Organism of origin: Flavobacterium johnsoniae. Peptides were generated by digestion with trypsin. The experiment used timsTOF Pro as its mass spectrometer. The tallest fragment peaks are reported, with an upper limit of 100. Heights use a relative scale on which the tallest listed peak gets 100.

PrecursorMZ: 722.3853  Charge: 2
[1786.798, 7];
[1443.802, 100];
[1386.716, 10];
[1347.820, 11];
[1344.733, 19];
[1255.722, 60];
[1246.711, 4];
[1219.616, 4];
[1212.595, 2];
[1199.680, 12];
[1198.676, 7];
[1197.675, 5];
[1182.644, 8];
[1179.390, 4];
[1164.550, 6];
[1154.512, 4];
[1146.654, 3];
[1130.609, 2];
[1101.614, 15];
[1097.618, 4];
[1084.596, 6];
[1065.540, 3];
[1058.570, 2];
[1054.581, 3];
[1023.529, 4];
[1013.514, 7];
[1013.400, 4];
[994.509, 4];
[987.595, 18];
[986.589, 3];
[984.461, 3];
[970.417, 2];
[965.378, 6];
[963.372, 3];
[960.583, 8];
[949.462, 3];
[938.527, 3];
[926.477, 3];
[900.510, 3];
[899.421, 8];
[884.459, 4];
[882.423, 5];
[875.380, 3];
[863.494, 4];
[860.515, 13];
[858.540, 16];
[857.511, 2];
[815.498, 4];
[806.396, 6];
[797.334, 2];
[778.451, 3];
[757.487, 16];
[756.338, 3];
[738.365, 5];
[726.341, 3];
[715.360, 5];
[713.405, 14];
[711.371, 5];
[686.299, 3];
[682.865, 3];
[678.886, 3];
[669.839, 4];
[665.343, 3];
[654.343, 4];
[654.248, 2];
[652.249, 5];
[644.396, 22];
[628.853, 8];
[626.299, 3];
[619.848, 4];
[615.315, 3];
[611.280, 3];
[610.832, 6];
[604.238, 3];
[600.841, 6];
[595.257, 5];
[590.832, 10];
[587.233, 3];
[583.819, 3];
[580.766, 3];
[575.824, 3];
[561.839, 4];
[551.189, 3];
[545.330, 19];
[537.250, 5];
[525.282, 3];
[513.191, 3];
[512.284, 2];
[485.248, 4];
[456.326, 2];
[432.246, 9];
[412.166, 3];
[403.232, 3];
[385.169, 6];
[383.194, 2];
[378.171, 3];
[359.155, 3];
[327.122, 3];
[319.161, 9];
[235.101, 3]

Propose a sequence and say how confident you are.
GMGPDQTLVLIN[+0.9840]GK
Posterior probability: 0.95
Runners-up: -

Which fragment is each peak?
319.161 [y(3)] | 432.246 [y(4)] | 545.330 [y(5)] | 644.396 [y(6)] | 757.487 [y(7)] | 858.540 [y(8)] | 986.589 [y(9)] | 1101.614 [y(10)] | 1198.676 [y(11)] | 1386.716 [y(13)] | 899.421 [b(9)] | 1084.596 [y(10)-NH3] | 590.832 [y(11)-H2O++] | 994.509 [b(10)-H2O] | 654.343 [int(PDQTLV)]